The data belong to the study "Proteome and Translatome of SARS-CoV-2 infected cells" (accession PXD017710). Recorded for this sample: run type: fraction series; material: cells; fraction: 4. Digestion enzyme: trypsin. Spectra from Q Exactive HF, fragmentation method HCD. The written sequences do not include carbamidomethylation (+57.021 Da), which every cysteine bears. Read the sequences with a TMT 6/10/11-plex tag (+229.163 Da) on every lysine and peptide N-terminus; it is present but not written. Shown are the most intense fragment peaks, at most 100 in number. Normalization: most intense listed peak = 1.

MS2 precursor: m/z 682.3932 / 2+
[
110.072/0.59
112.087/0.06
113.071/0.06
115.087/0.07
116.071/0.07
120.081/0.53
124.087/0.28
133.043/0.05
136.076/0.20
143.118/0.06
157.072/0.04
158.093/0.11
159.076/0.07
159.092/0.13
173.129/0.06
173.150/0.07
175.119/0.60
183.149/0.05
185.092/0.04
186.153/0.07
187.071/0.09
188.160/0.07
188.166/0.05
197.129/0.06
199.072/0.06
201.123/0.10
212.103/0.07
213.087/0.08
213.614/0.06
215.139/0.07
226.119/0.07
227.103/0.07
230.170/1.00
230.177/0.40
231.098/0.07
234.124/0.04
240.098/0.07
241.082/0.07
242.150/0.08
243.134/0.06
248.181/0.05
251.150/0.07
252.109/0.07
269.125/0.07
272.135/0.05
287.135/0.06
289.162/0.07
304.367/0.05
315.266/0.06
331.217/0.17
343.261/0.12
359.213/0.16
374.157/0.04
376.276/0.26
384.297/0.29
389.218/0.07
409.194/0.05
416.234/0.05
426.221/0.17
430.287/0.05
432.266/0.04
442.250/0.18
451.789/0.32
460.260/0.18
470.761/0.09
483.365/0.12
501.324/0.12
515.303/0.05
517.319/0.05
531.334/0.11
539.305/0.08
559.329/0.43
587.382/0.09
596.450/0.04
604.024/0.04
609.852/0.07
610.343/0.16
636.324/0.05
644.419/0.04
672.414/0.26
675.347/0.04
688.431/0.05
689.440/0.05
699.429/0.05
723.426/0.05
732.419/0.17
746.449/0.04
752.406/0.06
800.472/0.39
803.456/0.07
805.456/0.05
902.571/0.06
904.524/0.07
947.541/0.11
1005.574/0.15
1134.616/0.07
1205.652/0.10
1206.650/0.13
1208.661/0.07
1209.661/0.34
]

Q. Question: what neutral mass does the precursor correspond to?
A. That works out to 1362.772 Da: (m/z − 1.00728) × 2.

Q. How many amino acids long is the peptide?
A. 9 residues long.

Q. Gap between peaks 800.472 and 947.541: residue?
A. Difference 147.069, in line with phenylalanine (F) (residue mass 147.068).

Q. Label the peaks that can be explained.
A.
- 175.119: y1 +R
- 805.456: y6
- 904.524: y7 +V
- 1005.574: y8 +T
- 359.213: b1 +E
- 460.260: b2 +T
- 559.329: b3 +V
- 672.414: b4 +I
- 800.472: b5 +Q
- 947.541: b6 +F
- 158.093: y1-NH3
- 287.135: y2-NH3
- 675.347: y5-NH3
- 442.250: b2-H2O
- 331.217: a1
- 432.266: a2
- 531.334: a3
- 644.419: a4
- 389.218: internal-IQF
- 112.087: immonium R-NH3
- 120.081: immonium F
- 230.170: cleaved tag

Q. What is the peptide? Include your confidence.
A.
- ETVIQFLER | secure

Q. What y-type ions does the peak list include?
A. y1, y6, y7 and y8.